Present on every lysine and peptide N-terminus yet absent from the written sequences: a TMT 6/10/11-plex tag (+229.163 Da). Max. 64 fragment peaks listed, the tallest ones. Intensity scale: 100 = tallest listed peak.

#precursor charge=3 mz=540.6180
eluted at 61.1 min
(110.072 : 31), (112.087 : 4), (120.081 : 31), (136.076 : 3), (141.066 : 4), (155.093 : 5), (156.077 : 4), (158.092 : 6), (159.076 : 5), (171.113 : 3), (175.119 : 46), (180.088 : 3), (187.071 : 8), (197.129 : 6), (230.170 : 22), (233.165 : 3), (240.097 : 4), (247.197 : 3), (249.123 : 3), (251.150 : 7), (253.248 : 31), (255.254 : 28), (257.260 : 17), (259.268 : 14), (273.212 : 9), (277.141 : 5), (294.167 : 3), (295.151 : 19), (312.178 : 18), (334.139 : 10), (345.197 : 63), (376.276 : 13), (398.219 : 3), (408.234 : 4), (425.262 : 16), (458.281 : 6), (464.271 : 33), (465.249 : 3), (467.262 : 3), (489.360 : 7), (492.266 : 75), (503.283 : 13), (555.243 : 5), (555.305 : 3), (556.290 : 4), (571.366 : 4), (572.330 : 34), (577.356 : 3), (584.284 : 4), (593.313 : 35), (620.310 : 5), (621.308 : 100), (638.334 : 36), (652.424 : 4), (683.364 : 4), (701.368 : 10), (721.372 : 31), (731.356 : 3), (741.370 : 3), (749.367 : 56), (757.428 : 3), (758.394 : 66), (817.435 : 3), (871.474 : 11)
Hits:
  DFEQIGEFLHR - 99%
PTMs: only the fixed ones | Formula: C71[13C]4H111N18[15N]O21 | Theoretical neutral mass: 1618.8306 Da | Cleavages seen: 10 of 10 | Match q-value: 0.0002 | Measured neutral mass: 1618.832 Da | Stretches of unproven order: none
Fragment ions: 621.308 (b3), 492.266 (b2), 758.394 (y6), 345.197 (b1), 749.367 (b4), 175.119 (y1), 593.313 (a3), 572.330 (y4), 464.271 (a2), 110.072 (H immonium), 120.081 (F immonium), 721.372 (a4), 230.170 (tag ion), 295.151 (y2-NH3), 312.178 (y2), 425.262 (y3), 871.474 (y7), 334.139 (internal-GEF), 701.368 (y5), 187.071 (internal-GE), 251.150 (internal-LH), 158.092 (y1-NH3), 159.076 (internal-GE-CO), 408.234 (y3-NH3), 112.087 (R-NH3 immonium), 683.364 (y5-H2O), 741.370 (y6-NH3), 398.219 (internal-FLH), 171.113 (internal-IG), 731.356 (b4-H2O), 555.305 (y4-NH3), 294.167 (y2-H2O)

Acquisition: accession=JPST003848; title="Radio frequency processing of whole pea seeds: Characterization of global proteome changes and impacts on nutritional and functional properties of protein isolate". This sample is of Lathyrus oleraceus subsp. oleraceus origin. Sample details: material: seed protein isolate. Digestion of the proteins employed trypsin. For these measurements the instrument was Q Exactive.